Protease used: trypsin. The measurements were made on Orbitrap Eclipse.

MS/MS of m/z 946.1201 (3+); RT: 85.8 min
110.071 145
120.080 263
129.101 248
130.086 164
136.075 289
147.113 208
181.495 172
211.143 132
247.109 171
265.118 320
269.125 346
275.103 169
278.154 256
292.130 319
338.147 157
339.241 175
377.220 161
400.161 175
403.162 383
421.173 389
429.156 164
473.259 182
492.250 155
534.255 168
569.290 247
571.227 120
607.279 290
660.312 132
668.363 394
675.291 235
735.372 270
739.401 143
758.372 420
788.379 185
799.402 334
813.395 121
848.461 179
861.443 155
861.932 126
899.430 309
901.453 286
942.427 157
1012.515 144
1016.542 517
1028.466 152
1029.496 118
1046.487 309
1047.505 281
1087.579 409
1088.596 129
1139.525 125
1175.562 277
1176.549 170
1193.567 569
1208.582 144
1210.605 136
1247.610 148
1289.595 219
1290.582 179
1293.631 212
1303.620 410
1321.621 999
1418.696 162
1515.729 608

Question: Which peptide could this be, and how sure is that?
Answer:
#1 EYQIIDHFFQPGNC[+57.0215]AAPLKDDVMK - almost certain

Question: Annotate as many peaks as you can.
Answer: imm(H) 110.071 | imm(F) 120.080 | y1-H2O 129.101 | y1-NH3 130.086 | imm(Y) 136.075 | y1 147.113 | int(PL) 211.143 | a2 265.118 | int(PGN) 269.125 | b2-H2O 275.103 | y2 278.154 | int(YQ) 292.130 | int(PLK) 339.241 | y3 377.220 | int(DHF) 400.161 | b3-H2O 403.162 | b3 421.173 | int(PGNC[+57.0215]) 429.156 | y8++ 473.259 | y4 492.250 | b4 534.255 | int(PLKDD) 569.290 | int(PGNC[+57.0215]AA) 571.227 | y5 607.279 | int(PLKDDV) 668.363 | y6 735.372 | y14++ 758.372 | y15-H2O++ 813.395 | y7 848.461 | b7 899.430 | y9 1016.542 | y18-NH3++ 1029.496 | b8 1046.487 | y10 1087.579 | b9-H2O 1175.562 | b9-NH3 1176.549 | b9 1193.567 | y21++ 1208.582 | y11 1247.610 | a10 1293.631 | b10-H2O 1303.620 | b10 1321.621 | b11 1418.696 | y14 1515.729

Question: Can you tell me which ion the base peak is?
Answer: m/z 1321.621 is assigned as b10, that is, the first 10 residues (EYQIIDHFFQ), charge 1+.

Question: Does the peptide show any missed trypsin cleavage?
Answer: Cleavage did not occur after K19; the total is 1.